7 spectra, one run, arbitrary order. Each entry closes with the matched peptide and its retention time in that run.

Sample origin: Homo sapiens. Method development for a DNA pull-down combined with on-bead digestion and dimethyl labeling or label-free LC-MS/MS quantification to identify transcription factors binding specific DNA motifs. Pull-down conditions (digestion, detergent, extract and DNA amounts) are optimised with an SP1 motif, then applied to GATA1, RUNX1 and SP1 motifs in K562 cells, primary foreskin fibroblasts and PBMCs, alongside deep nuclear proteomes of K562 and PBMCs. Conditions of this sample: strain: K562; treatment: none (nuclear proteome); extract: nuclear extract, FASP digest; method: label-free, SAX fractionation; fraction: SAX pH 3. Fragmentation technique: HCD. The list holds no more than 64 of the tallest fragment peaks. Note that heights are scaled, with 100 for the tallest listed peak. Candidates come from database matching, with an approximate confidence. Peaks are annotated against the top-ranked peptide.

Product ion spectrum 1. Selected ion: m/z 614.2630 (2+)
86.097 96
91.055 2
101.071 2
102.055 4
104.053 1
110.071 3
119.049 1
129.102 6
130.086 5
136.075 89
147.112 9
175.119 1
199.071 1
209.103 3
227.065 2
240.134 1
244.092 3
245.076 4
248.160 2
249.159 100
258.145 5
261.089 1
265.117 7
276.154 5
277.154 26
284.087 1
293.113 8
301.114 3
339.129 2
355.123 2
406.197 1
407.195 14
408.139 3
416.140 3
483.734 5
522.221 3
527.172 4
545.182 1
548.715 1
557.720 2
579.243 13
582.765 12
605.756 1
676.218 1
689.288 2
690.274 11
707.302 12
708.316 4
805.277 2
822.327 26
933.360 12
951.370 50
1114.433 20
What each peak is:
m/z 147.112: y(1)
m/z 276.154: y(2)
m/z 407.195: y(3)
m/z 522.221: y(4)
m/z 579.243: y(5)
m/z 707.302: y(6)
m/z 822.327: y(7)
m/z 951.370: y(8)
m/z 1114.433: y(9)
m/z 557.720: y(9)^2
m/z 277.154: b(2)
m/z 406.197: b(3)
m/z 129.102: y(1)-H2O
m/z 130.086: y(1)-NH3
m/z 258.145: y(2)-H2O
m/z 690.274: y(6)-NH3
m/z 933.360: y(8)-H2O
m/z 548.715: y(9)-H2O^2
m/z 249.159: a(2)
m/z 227.065: internal ED-H2O
m/z 244.092: internal DQ
m/z 245.076: internal ED
m/z 261.089: internal ME
m/z 265.117: internal YE-CO
m/z 293.113: internal YE
m/z 301.114: internal DQG
m/z 408.139: internal YED
m/z 416.140: internal DQGD
m/z 86.097: imm(L/I)
m/z 101.071: imm(Q)
m/z 102.055: imm(E)
m/z 104.053: imm(M)
m/z 136.075: imm(Y)
Best candidate: IYEDQGDMEK, near certain
tR = 18.7 min

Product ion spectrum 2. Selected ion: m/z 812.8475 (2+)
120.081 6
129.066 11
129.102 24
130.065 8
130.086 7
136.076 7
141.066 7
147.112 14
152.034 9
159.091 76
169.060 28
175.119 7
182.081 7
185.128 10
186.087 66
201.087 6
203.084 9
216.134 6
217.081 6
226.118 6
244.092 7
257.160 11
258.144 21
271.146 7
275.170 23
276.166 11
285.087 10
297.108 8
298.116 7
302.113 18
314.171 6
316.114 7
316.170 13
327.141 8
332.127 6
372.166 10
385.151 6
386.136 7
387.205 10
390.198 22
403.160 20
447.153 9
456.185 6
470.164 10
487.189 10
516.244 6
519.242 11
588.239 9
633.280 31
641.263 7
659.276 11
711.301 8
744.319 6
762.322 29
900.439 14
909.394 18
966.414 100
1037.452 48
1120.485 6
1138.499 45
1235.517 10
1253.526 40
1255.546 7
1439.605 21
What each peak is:
m/z 147.112: y(1)
m/z 275.170: y(2)
m/z 390.198: y(3)
m/z 519.242: y(4)
m/z 633.280: y(5)
m/z 762.322: y(6)
m/z 909.394: y(7)
m/z 966.414: y(8)
m/z 1037.452: y(9)
m/z 1138.499: y(10)
m/z 1253.526: y(11)
m/z 1439.605: y(12)
m/z 186.087: b(2)
m/z 372.166: b(3)
m/z 487.189: b(4)
m/z 588.239: b(5)
m/z 659.276: b(6)
m/z 129.102: y(1)-H2O
m/z 130.086: y(1)-NH3
m/z 257.160: y(2)-H2O
m/z 258.144: y(2)-NH3
m/z 744.319: y(6)-H2O
m/z 1120.485: y(10)-H2O
m/z 711.301: y(12)-H2O^2
m/z 169.060: b(2)-NH3
m/z 470.164: b(4)-NH3
m/z 641.263: b(6)-H2O
m/z 129.066: internal AG
m/z 217.081: internal DT
m/z 244.092: internal EN
m/z 302.113: internal WD
m/z 385.151: internal WDT-H2O
m/z 403.160: internal WDT
m/z 120.081: imm(F)
m/z 159.091: imm(W)
Best candidate: GQWDTAGFENEDQK, near certain
tR = 43.8 min

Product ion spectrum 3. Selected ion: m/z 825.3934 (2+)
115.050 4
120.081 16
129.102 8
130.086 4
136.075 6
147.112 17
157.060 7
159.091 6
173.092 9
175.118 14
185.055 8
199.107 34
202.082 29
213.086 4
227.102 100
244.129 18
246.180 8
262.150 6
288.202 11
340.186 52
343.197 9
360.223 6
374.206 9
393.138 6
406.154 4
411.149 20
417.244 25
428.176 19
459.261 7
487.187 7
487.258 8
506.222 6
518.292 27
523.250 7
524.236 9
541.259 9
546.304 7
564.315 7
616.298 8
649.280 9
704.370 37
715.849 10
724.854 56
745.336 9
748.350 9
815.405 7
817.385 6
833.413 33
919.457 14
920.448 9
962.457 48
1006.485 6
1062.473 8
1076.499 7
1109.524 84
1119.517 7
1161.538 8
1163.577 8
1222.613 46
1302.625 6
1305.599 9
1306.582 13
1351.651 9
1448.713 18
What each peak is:
m/z 147.112: y(1)
m/z 246.180: y(2)
m/z 360.223: y(3)
m/z 417.244: y(4)
m/z 518.292: y(5)
m/z 704.370: y(6)
m/z 833.413: y(7)
m/z 962.457: y(8)
m/z 1109.524: y(9)
m/z 1222.613: y(10)
m/z 1351.651: y(11)
m/z 1448.713: y(12)
m/z 724.854: y(12)^2
m/z 202.082: b(2)
m/z 428.176: b(4)
m/z 541.259: b(5)
m/z 129.102: y(1)-H2O
m/z 130.086: y(1)-NH3
m/z 343.197: y(3)-NH3
m/z 815.405: y(7)-H2O
m/z 715.849: y(12)-H2O^2
m/z 185.055: b(2)-NH3
m/z 411.149: b(4)-NH3
m/z 523.250: b(5)-H2O
m/z 524.236: b(5)-NH3
m/z 199.107: internal PE-CO
m/z 227.102: internal PE
m/z 340.186: internal PEL
m/z 616.298: internal PELFE
m/z 745.336: internal PELFEE
m/z 120.081: imm(F)
m/z 159.091: imm(W)
Best candidate: SNPELFEEWTGNVK, near certain
Probable second peptide in the scan: TAAVWEEIVGESNDK, charge 2, m/z 824.40; its peaks: b(2) 173.092, b(3) 244.129, y(6) 649.280, y(7) 748.350, y(10) 1119.517, y(11) 1305.599
tR = 111.4 min

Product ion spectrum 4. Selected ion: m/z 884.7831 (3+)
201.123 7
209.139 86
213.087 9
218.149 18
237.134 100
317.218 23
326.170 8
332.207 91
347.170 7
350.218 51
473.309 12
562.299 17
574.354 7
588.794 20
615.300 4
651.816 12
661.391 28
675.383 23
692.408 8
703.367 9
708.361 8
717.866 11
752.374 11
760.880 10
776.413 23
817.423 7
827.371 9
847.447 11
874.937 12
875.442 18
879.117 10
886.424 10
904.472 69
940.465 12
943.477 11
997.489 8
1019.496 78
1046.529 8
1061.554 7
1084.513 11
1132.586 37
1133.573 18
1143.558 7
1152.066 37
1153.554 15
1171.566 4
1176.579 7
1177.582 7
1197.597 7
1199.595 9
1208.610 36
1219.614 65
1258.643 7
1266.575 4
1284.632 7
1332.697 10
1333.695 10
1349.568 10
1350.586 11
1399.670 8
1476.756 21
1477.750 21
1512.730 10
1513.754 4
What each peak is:
m/z 218.149: y(2)
m/z 317.218: y(3)
m/z 473.309: y(5)
m/z 574.354: y(6)
m/z 661.391: y(7)
m/z 776.413: y(8)
m/z 847.447: y(9)
m/z 904.472: y(10)
m/z 1019.496: y(11)
m/z 1132.586: y(12)
m/z 1219.614: y(13)
m/z 1332.697: y(14)
m/z 1476.756: y(16)
m/z 1152.066: y(23)^2
m/z 1208.610: y(24)^2
m/z 237.134: b(2)
m/z 350.218: b(3)
m/z 562.299: b(5)
m/z 675.383: b(6)
m/z 1061.554: b(9)
m/z 1176.579: b(10)
m/z 588.794: b(10)^2
m/z 760.880: b(14)^2
m/z 817.423: b(15)^2
m/z 874.937: b(16)^2
m/z 201.123: y(2)-NH3
m/z 1143.558: y(23)-NH3^2
m/z 1199.595: y(24)-H2O^2
m/z 332.207: b(3)-H2O
m/z 651.816: b(12)-H2O^2
m/z 708.361: b(13)-H2O^2
m/z 752.374: b(14)-NH3^2
m/z 209.139: a(2)
m/z 879.117: precursor-NH3^3
m/z 213.087: internal PD
m/z 326.170: internal LPD
m/z 875.442: b(16)^2 isotope
m/z 1177.582: b(10) isotope
m/z 1333.695: y(14) isotope
m/z 1477.750: y(16) isotope
Best candidate: HVLPDLKEEDGSLSLDGADSTGVVAK, near certain
tR = 88.9 min

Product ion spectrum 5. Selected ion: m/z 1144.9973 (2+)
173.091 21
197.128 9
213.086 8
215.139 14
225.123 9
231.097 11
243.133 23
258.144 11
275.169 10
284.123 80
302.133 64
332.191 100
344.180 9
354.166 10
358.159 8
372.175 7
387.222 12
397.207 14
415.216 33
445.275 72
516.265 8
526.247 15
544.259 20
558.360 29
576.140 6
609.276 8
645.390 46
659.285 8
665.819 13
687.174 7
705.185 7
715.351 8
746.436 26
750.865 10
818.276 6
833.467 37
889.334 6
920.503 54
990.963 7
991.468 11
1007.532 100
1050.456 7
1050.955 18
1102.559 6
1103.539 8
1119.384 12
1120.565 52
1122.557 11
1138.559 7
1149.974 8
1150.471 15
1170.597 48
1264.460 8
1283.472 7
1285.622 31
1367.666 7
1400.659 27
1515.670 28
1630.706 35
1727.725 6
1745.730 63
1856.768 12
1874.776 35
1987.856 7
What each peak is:
m/z 275.169: y(2)
m/z 332.191: y(3)
m/z 445.275: y(4)
m/z 558.360: y(5)
m/z 645.390: y(6)
m/z 746.436: y(7)
m/z 833.467: y(8)
m/z 920.503: y(9)
m/z 1007.532: y(10)
m/z 1170.597: y(11)
m/z 1285.622: y(12)
m/z 1400.659: y(13)
m/z 1515.670: y(14)
m/z 1630.706: y(15)
m/z 1745.730: y(16)
m/z 1874.776: y(17)
m/z 1987.856: y(18)
m/z 173.091: b(2)
m/z 302.133: b(3)
m/z 415.216: b(4)
m/z 544.259: b(5)
m/z 659.285: b(6)
m/z 889.334: b(8)
m/z 1119.384: b(10)
m/z 258.144: y(2)-NH3
m/z 1727.725: y(16)-H2O
m/z 1856.768: y(17)-H2O
m/z 284.123: b(3)-H2O
m/z 397.207: b(4)-H2O
m/z 526.247: b(5)-H2O
m/z 387.222: a(4)
m/z 516.265: a(5)
m/z 213.086: internal TE-H2O
m/z 215.139: internal EL-CO
m/z 225.123: internal EL-H2O
m/z 231.097: internal TE
m/z 243.133: internal EL
m/z 344.180: internal TEL
m/z 354.166: internal ELE-H2O
m/z 358.159: internal LED
m/z 372.175: internal ELE
Best candidate: ATELEDDDDDYSSSTSLLGQK, near certain
tR = 70.3 min

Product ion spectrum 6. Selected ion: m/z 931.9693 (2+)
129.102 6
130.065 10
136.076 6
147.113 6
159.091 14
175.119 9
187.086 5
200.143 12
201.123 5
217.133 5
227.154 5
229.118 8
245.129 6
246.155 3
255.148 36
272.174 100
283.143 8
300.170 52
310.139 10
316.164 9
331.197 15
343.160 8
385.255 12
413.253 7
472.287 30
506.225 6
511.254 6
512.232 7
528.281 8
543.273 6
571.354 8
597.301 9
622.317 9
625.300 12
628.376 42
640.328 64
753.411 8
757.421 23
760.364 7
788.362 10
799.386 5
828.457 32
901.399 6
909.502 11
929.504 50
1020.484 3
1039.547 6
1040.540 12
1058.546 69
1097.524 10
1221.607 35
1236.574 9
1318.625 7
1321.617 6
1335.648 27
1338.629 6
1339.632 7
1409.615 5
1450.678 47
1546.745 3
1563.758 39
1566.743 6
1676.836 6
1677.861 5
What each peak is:
m/z 175.119: y(1)
m/z 272.174: y(2)
m/z 385.255: y(3)
m/z 472.287: y(4)
m/z 571.354: y(5)
m/z 628.376: y(6)
m/z 757.421: y(7)
m/z 828.457: y(8)
m/z 929.504: y(9)
m/z 1058.546: y(10)
m/z 1221.607: y(11)
m/z 1335.648: y(12)
m/z 1450.678: y(13)
m/z 1563.758: y(14)
m/z 1676.836: y(15)
m/z 300.170: b(2)
m/z 413.253: b(3)
m/z 528.281: b(4)
m/z 255.148: y(2)-NH3
m/z 1040.540: y(10)-H2O
m/z 1318.625: y(12)-NH3
m/z 1546.745: y(14)-NH3
m/z 625.300: b(5)-NH3
m/z 788.362: b(6)-NH3
m/z 201.123: internal SL
m/z 229.118: internal LD
m/z 343.160: internal LDN
m/z 506.225: internal LDNY
m/z 136.076: imm(Y)
m/z 159.091: imm(W)
Best candidate: WLLDNYETAEGVSLPR, near certain
tR = 147.5 min

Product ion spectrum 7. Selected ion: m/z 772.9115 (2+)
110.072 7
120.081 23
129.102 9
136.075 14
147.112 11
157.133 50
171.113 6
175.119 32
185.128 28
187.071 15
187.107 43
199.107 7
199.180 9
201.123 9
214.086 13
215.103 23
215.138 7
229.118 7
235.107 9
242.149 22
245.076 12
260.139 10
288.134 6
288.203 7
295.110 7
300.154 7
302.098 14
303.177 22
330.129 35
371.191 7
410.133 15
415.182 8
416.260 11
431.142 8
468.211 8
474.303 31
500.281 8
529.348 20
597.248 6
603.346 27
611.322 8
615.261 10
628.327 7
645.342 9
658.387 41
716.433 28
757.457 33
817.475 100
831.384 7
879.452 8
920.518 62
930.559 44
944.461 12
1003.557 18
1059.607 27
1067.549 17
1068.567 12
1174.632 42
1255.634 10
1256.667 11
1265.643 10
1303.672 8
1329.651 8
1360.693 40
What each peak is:
m/z 175.119: y(1)
m/z 288.203: y(2)
m/z 474.303: y(4)
m/z 603.346: y(5)
m/z 716.433: y(6)
m/z 817.475: y(7)
m/z 930.559: y(8)
m/z 1059.607: y(9)
m/z 1174.632: y(10)
m/z 1303.672: y(11)
m/z 1360.693: y(12)
m/z 185.128: b(2)
m/z 242.149: b(3)
m/z 371.191: b(4)
m/z 615.261: b(6)
m/z 468.211: b(5)-H2O
m/z 597.248: b(6)-H2O
m/z 157.133: a(2)
m/z 171.113: internal LG
m/z 187.071: internal GE
m/z 187.107: internal SV
m/z 215.138: internal IT
m/z 245.076: internal ED
m/z 300.154: internal LGE
m/z 302.098: internal GED
m/z 415.182: internal LGED
m/z 431.142: internal GEDE
Best candidate: ALGEDEITLESVLR, near certain
tR = 140.1 min